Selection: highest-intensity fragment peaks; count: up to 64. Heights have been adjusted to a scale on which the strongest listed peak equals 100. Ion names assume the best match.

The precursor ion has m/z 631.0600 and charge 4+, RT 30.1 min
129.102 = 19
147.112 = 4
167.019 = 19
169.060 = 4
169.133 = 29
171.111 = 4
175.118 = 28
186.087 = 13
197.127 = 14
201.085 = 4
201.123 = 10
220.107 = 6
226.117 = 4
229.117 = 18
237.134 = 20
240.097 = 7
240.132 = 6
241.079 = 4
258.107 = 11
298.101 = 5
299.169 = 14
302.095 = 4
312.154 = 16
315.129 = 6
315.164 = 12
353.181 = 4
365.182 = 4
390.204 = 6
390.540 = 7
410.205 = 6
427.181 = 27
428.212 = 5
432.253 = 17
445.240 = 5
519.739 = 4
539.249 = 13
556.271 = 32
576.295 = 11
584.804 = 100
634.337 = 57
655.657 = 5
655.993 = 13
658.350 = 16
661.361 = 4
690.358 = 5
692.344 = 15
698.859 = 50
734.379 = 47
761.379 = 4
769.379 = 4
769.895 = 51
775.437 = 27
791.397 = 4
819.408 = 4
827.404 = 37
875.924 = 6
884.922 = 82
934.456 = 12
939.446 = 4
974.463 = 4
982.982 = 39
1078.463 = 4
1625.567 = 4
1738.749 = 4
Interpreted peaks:
| m/z | ion |
|---|---|
| 169.133 | internal PV-CO |
| 171.111 | b(2) |
| 175.118 | y(1) |
| 186.087 | internal GQ |
| 197.127 | internal PV |
| 201.085 | internal AE |
| 201.123 | internal EV-CO |
| 226.117 | internal QP |
| 229.117 | internal EV |
| 240.097 | internal QE-H2O |
| 258.107 | internal QE |
| 299.169 | b(3) |
| 302.095 | internal DDA |
| 312.154 | internal PVD |
| 315.129 | internal GQE |
| 390.204 | y(9)+++ |
| 390.540 | y(9)+++ iso1 |
| 410.205 | b(4)-H2O |
| 427.181 | internal PVDD |
| 428.212 | b(4) |
| 432.253 | y(3) |
| 556.271 | b(5) |
| 576.295 | y(9)-NH3++ |
| 584.804 | y(9)++ |
| 634.337 | y(10)++ |
| 655.657 | y(17)+++ |
| 655.993 | y(17)+++ iso1 |
| 658.350 | y(5) |
| 698.859 | y(11)++ |
| 734.379 | y(12)++ |
| 761.379 | y(13)-NH3++ |
| 769.379 | y(6)-H2O |
| 769.895 | y(13)++ |
| 827.404 | y(14)++ |
| 875.924 | y(15)-H2O++ |
| 884.922 | y(15)++ |
| 934.456 | y(16)++ |
| 974.463 | y(17)-NH3++ |
| 982.982 | y(17)++ |
Best match: IGQEQPVDDAAEVPQREPEKER isolated at M+1 (0.90)
Mods: none; Monoisotopic mass: 2519.2252 Da; Bonds covered: 15 of 21; Protein: Protein OS-9 (OS9, Q13438); Neutral mass: 2520.211 Da (M+1 peak)

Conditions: The sample material stems from Homo sapiens. Tandem mass spectra were obtained by HCD.